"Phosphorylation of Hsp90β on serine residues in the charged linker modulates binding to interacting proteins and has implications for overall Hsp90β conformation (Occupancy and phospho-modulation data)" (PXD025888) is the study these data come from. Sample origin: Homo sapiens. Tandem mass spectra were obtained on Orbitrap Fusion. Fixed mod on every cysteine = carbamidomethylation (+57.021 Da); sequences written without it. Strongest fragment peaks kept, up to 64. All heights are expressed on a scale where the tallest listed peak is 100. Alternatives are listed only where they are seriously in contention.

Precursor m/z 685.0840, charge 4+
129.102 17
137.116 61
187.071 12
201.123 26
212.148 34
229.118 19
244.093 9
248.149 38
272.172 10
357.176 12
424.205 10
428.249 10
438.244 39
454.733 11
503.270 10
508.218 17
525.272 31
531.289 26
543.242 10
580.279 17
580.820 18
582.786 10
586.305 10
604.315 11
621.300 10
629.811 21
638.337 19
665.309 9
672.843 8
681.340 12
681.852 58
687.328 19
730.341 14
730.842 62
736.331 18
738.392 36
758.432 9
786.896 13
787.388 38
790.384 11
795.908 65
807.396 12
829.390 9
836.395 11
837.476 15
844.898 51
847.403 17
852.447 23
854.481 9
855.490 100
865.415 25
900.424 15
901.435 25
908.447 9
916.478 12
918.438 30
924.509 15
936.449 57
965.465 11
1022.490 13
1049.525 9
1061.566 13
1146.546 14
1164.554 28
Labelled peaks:
137.116 y1-H2O+
187.071 internal-GE
201.123 internal-LS
212.148 y2+
229.118 internal-LD
244.093 internal-GEG
248.149 b2-H2O+
357.176 internal-GPTT
424.205 b9-H2O++
428.249 y8++
438.244 y4+
503.270 b5-H2O+
525.272 y5+
531.289 y10-H3PO4++
543.242 internal-PTTGEG
580.279 y10++
580.820 y11-H3PO4++
582.786 b12++
604.315 b6-H2O+
621.300 y11-NH3++
629.811 y11++
638.337 y12-H3PO4++
681.852 y13-H3PO4++
687.328 y12++
730.842 y13++
738.392 y14-H3PO4++
758.432 y7+
787.388 y14++
790.384 b8-H2O+
795.908 y15-H3PO4++
836.395 y15-NH3++
837.476 y8-H2O+
844.898 y15++
847.403 b9-H2O+
852.447 y16-H3PO4++
855.490 y8+
865.415 b9+
901.435 y16++
908.447 a10+
916.478 y18-H3PO4++
918.438 b10-H2O+
924.509 y9-H3PO4+
936.449 b10+
965.465 y18++
1022.490 y9+
1049.525 b11+
1061.566 y10-H3PO4+
1146.546 b12-H2O+
1164.554 b12+
Best hit: EK(+8.01)GPTTGEGALDLSDVHS(+79.97)PPK(+8.01)SPEGK(+8.01)
Confidence: 0.99
Elemental formula: C94[13C]18H182N25[15N]6O45P; Calculated mass: 2736.3070 Da; Precursor mass error: -0.0 ppm; Explained intensity: 87%; Protein match: Centrosomal protein 43 (CEP43, O95684)